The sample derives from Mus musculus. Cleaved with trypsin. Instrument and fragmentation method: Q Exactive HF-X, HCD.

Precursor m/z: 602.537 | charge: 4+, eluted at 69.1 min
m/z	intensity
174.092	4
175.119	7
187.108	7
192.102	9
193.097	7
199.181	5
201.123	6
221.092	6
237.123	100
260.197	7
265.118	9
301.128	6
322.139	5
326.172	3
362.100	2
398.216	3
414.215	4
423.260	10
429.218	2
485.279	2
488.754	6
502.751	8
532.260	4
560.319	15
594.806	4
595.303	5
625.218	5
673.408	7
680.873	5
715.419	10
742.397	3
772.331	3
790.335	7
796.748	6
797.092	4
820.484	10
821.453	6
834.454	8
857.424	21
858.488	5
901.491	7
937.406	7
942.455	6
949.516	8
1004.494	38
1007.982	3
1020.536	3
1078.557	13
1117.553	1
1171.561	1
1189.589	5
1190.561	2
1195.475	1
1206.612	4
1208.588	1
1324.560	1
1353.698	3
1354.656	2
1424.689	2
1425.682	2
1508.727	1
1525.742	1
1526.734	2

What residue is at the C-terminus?
K, lysine.

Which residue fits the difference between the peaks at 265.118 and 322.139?
Gap: 57.021 | Match: glycine (G) | Residue mass: 57.021

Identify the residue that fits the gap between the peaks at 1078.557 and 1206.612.
Peak-to-peak difference 128.055; matches glutamine (Q), residue mass 128.059.

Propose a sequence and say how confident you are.
#1 TYGAMDDKTAFQEEFIHYLK (very high)

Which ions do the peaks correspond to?
193.097 internal YG-CO
221.092 internal YG
237.123 a2
260.197 y2
265.118 b2
301.128 internal HY
322.139 b3
362.100 internal MDD
398.216 internal FIH
414.215 internal IHY
423.260 y3
560.319 y4
594.806 y9-H2O++
595.303 y9-NH3++
673.408 y5
942.455 y15++
949.516 y7
1007.982 y16++
1078.557 y8
1189.589 y9-NH3
1206.612 y9
1353.698 y10
1508.727 y12-NH3

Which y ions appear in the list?
y2, y3, y4, y5, y7, y8, y9, y10, y15 and y16.